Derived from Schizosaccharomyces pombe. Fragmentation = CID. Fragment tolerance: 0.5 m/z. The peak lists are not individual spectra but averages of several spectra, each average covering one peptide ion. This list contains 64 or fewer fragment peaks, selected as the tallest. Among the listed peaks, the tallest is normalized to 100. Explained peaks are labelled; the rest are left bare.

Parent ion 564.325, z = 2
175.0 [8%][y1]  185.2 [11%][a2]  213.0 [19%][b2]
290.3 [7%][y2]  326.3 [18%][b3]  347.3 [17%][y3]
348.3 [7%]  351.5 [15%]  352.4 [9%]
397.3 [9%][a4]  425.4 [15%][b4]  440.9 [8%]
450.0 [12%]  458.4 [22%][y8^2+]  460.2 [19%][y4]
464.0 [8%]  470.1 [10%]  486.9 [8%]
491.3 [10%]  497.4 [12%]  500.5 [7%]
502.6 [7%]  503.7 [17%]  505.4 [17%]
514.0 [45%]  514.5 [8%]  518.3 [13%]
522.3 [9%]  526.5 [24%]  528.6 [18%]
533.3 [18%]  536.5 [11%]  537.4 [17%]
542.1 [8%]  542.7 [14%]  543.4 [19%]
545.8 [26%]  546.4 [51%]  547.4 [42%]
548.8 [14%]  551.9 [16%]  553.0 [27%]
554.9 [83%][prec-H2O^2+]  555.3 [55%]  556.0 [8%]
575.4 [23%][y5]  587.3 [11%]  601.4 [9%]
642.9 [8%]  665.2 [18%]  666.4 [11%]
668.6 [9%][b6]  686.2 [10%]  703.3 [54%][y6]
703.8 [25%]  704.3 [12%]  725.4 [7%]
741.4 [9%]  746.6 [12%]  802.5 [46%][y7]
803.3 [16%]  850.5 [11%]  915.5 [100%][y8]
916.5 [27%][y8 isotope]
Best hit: LVLVQDIGDR (prob. 99%)
Elemental formula: C49H86N14O16
Share of listed intensity explained: 40%
Backbone bonds with an ion: 8 of 9
Protein's organism: Schizosaccharomyces pombe
Stretches of unproven order: L1-V2